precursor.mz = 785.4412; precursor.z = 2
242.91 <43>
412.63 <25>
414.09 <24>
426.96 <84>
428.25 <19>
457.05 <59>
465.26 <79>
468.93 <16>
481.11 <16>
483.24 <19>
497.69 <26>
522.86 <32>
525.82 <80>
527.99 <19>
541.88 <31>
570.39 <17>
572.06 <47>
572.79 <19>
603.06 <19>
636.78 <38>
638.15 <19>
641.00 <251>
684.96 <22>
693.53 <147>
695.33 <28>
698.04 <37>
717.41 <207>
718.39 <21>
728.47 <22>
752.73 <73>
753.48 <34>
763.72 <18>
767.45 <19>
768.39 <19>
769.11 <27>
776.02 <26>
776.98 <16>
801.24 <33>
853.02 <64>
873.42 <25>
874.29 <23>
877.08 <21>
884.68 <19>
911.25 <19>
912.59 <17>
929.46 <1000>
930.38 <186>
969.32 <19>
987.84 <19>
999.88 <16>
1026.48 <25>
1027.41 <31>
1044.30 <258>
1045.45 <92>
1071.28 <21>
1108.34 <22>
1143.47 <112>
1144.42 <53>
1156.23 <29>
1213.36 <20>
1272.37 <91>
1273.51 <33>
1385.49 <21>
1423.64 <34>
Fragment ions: 929.46 = y8, 1044.30 = y9, 641.00 = b6, 717.41 = y6, 930.38 = y8 M+1, 693.53 = y12++, 1143.47 = y10, 1045.45 = y9 M+1, 1272.37 = y11, 426.96 = b4, 465.26 = y8++, 853.02 = b8, 1144.42 = y10 M+1, 572.06 = y10++, 242.91 = y2-NH3, 636.78 = y11++, 1423.64 = b13, 1273.51 = y11 M+1, 1027.41 = y9-NH3, 1156.23 = b10, 414.09 = y4, 718.39 = y6 M+1, 1385.49 = y12, 1213.36 = b11
Best candidate: ALLEVDPDFRGPLK (confidence 99%)
Modifications: none
Elemental formula: C72H116N18O21
Calculated monoisotopic mass: 1568.8562 Da
Error: +7.4 ppm
Share of listed intensity explained: 74%
Cleavages seen: 9 of 13
Protein match: Small ribosomal subunit protein uS9 (rpsI, A0A2T5IHG6)
Measured neutral mass: 1568.868 Da
Residues whose order the peaks leave open: A1-L2, P7-D8, F9-R10, P12-L13

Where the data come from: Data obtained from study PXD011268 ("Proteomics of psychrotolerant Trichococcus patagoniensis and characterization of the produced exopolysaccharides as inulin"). The specimen is from Trichococcus patagoniensis. Recorded for this sample: strain: DSM 18806T; material: cells; treatment: growth at 0 °C; extract: French press lysate, in-gel tryptic digest; fraction: gel slice d. Enzyme used for proteolysis: trypsin. Mass spectrometer: LTQ Orbitrap. Fragmentation method: CID. MS2 resolution: low (0.5 m/z tolerance).